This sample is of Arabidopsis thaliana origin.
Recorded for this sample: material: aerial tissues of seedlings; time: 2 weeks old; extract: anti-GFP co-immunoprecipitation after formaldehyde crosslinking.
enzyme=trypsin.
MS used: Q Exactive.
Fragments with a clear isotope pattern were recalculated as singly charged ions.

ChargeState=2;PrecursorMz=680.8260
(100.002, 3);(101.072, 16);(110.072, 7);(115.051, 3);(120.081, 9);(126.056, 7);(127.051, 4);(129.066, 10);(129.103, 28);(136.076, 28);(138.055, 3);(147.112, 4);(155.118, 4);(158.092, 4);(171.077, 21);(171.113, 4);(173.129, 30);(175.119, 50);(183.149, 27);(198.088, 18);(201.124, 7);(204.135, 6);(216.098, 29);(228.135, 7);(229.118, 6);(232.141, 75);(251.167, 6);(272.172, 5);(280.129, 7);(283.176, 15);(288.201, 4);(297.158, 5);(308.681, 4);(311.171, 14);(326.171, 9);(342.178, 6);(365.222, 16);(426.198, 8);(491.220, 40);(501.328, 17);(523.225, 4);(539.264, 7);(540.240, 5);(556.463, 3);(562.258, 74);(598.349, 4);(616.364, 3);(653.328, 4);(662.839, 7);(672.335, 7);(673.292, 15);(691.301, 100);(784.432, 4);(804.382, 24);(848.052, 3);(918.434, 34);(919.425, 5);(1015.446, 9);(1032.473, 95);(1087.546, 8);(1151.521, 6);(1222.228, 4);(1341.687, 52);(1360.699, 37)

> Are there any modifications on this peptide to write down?
No modification to report.

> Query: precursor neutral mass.
By the relation M = (m/z − 1.00728) × 2, M is 1359.637 Da.

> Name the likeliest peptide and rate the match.
1. GASINNLEAGSDGR 99%

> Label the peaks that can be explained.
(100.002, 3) unassigned;(101.072, 16) a2;(110.072, 7) unassigned;(115.051, 3) unassigned;(120.081, 9) unassigned;(126.056, 7) unassigned;(127.051, 4) unassigned;(129.066, 10) b2;(129.103, 28) unassigned;(136.076, 28) unassigned;(138.055, 3) unassigned;(147.112, 4) unassigned;(155.118, 4) unassigned;(158.092, 4) y1-NH3;(171.077, 21) unassigned;(171.113, 4) unassigned;(173.129, 30) internal SI-CO;(175.119, 50) y1;(183.149, 27) unassigned;(198.088, 18) b3-H2O;(201.124, 7) internal SI;(204.135, 6) unassigned;(216.098, 29) b3;(228.135, 7) internal IN;(229.118, 6) unassigned;(232.141, 75) y2;(251.167, 6) unassigned;(272.172, 5) unassigned;(280.129, 7) unassigned;(283.176, 15) unassigned;(288.201, 4) unassigned;(297.158, 5) unassigned;(308.681, 4) unassigned;(311.171, 14) b4-H2O;(326.171, 9) unassigned;(342.178, 6) internal INN;(365.222, 16) unassigned;(426.198, 8) b5-NH3;(491.220, 40) y5;(501.328, 17) unassigned;(523.225, 4) unassigned;(539.264, 7) b6-H2O;(540.240, 5) b6-NH3;(556.463, 3) unassigned;(562.258, 74) y6;(598.349, 4) unassigned;(616.364, 3) unassigned;(653.328, 4) b7-NH3;(662.839, 7) unassigned;(672.335, 7) unassigned;(673.292, 15) y7-H2O;(691.301, 100) y7;(784.432, 4) unassigned;(804.382, 24) y8;(848.052, 3) unassigned;(918.434, 34) y9;(919.425, 5) unassigned;(1015.446, 9) y10-NH3;(1032.473, 95) y10;(1087.546, 8) unassigned;(1151.521, 6) unassigned;(1222.228, 4) unassigned;(1341.687, 52) unassigned;(1360.699, 37) unassigned

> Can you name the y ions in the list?
y1, y2, y5, y6, y7, y8, y9 and y10.